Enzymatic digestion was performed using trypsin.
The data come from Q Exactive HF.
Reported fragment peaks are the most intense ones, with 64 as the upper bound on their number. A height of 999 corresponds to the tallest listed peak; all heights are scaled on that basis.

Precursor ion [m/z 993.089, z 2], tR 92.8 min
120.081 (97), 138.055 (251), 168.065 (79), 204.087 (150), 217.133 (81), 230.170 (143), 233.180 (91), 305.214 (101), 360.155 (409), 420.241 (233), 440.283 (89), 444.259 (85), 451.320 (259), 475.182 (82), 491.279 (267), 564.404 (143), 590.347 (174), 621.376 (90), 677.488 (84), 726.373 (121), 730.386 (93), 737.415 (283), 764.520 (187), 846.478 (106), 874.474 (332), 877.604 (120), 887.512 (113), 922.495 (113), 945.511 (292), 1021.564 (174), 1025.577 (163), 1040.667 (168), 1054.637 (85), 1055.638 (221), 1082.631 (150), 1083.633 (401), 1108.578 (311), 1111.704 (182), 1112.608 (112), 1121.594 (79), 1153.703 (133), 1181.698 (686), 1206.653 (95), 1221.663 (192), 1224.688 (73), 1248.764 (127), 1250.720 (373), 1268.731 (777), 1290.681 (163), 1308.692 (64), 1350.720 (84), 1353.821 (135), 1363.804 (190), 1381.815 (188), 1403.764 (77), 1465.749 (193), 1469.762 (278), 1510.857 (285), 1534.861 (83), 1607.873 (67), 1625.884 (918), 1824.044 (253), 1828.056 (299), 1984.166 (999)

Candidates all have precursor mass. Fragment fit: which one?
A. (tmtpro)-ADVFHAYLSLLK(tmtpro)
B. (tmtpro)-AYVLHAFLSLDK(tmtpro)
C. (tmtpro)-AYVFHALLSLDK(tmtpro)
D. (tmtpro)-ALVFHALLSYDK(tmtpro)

The answer is A.

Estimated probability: 98%
Annotated peaks: y1 = 451.32, y2 = 564.40, y3 = 677.49, y4 = 764.52, y5 = 877.60, y6 = 1040.67, y7 = 1111.70, y8 = 1248.76, b2 = 491.28, b3 = 590.35, b4 = 737.42, b5 = 874.47, b6 = 945.51, b7 = 1108.58, b8 = 1221.66, b9 = 1308.69, b11 = 1534.86, b9-H2O = 1290.68, b10-H2O = 1403.76, a5 = 846.48, imm. F = 120.08, cleaved tag = 305.21